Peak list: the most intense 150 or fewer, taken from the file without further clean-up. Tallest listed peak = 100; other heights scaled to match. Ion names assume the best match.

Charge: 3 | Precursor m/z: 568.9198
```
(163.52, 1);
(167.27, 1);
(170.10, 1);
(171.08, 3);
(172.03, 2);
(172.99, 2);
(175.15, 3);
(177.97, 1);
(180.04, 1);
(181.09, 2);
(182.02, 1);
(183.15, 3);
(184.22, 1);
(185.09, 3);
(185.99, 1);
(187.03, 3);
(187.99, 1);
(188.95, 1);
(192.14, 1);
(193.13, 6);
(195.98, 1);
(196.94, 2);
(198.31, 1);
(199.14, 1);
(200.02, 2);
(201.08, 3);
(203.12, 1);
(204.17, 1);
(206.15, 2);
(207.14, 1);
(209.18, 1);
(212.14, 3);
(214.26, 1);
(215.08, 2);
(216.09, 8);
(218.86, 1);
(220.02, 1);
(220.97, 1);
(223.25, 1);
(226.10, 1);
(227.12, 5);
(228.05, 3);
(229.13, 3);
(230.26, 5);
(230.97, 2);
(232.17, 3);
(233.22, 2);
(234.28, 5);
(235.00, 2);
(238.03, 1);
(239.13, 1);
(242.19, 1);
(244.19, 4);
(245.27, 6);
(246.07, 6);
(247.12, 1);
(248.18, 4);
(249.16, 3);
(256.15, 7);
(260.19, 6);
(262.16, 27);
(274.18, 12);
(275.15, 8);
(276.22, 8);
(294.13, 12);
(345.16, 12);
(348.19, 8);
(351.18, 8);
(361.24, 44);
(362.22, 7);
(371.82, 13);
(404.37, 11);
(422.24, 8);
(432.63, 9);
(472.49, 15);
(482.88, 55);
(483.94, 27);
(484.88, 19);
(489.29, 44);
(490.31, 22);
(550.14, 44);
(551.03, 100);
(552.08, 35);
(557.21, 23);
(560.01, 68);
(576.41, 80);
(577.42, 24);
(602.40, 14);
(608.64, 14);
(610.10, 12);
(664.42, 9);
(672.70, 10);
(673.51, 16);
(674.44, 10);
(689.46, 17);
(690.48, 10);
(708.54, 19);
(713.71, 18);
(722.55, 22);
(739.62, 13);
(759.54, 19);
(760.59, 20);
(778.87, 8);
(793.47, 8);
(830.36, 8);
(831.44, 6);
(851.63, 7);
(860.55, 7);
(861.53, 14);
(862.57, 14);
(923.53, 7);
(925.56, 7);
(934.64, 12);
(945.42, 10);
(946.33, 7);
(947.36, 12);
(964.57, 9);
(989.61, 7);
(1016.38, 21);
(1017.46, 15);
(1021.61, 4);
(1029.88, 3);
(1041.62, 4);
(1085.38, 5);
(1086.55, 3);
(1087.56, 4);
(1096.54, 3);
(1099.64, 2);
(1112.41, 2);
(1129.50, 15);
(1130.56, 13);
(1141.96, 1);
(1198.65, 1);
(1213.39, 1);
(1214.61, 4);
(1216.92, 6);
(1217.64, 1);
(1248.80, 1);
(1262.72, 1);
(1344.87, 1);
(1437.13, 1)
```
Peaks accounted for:
175.15 → y1+ +R
262.16 → y2+ +S
361.24 → y3+ +V
489.29 → y4+ +Q
689.46 → y6+ +LS
345.16 → y6++
187.03 → b2+ +AD
351.18 → b6++
830.36 → b7+ +E
945.42 → b8+ +D
1016.38 → b9+ +A
1129.50 → b10+ +L
608.64 → b11++ +S
672.70 → b12++ +Q
722.55 → b13++ +V
244.19 → y2-H2O+
371.82 → y7-H2O++
274.18 → a3+
576.41 → y5+ or y10++
362.22 → y3+ isotope
690.48 → y6+ isotope
831.44 → b7+ isotope
946.33 → b8+ isotope
1017.46 → b9+ isotope
1130.56 → b10+ isotope
Call: ADDDHFEDALSQVSR
Probability correct: 99%
Share of listed intensity explained: 31% | Backbone bonds with an ion: 10 of 14 | Neutral mass: 1703.738 Da

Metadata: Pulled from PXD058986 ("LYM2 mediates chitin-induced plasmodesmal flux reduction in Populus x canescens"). The biological material was derived from Populus tremula x Populus alba. Sample conditions: strain: INRA 717-1B4; material: leaf; extract: chitin bead affinity pull-down, SDS-PAGE gel slice in-gel tryptic digest. The digest was prepared with trypsin. The mass spectrometer used for acquisition was LTQ Orbitrap Velos. Expect fragment mass errors of up to 0.5 m/z.